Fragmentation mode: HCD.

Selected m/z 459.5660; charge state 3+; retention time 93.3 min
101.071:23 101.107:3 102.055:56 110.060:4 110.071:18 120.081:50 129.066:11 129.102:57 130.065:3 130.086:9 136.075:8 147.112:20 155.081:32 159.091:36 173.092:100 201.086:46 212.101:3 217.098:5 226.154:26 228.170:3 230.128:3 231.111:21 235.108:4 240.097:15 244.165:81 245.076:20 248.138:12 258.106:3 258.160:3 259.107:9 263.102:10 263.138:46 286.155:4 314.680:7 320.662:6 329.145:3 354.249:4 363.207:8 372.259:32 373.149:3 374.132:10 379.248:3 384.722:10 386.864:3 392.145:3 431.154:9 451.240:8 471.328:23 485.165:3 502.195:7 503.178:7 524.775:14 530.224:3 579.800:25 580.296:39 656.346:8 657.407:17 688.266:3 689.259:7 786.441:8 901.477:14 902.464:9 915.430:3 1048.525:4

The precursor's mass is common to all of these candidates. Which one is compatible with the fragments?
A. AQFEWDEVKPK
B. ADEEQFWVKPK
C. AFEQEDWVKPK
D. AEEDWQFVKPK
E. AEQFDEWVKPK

Answer: E (AEQFDEWVKPK).

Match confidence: 99%
Assigned peaks: imm Q = 101.071 | imm K = 101.107 | imm E = 102.055 | imm F = 120.081 | y1-H2O = 129.102 | y1-NH3 = 130.086 | y1 = 147.112 | imm W = 159.091 | a2 = 173.092 | b2 = 201.086 | y2-H2O = 226.154 | internal VK = 228.170 | internal FD-CO = 235.108 | internal EQ-H2O = 240.097 | y2 = 244.165 | internal DE = 245.076 | internal EQ = 258.106 | internal WV-CO = 258.160 | internal FD = 263.102 | internal WV = 286.155 | b3 = 329.145 | y3-H2O = 354.249 | y3 = 372.259 | internal FDE-H2O = 374.132 | y6-H2O^2+ = 384.722 | internal FDE = 392.145 | internal DEW = 431.154 | y7^2+ = 451.240 | y4 = 471.328 | y8^2+ = 524.775 | internal DEWV = 530.224 | y9-H2O^2+ = 579.800 | y9-NH3^2+ = 580.296 | y5 = 657.407 | y7 = 901.477